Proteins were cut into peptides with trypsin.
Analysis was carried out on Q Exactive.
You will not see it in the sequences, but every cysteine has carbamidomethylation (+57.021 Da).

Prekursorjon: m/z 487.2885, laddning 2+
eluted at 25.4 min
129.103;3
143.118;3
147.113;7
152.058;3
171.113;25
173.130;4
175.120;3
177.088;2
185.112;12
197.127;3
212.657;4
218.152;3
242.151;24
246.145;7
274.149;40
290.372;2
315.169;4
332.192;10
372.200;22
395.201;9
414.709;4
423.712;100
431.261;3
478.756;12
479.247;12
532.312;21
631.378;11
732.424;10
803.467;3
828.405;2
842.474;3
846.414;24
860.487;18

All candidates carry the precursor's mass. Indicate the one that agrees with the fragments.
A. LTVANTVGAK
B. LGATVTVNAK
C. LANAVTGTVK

Final answer: B, LGATVTVNAK. A count of matched b and y ions gives 3 for A, 11 for B and 2 for C.

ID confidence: 99%
Peak identities:
ion	m/z
y1	147.113
y2	218.152
y3	332.192
y4	431.261
y5	532.312
y6	631.378
y7	732.424
y8	803.467
y9	860.487
b2	171.113
b3	242.151
y1-H2O	129.103
y3-NH3	315.169
y9-H2O	842.474
a2	143.118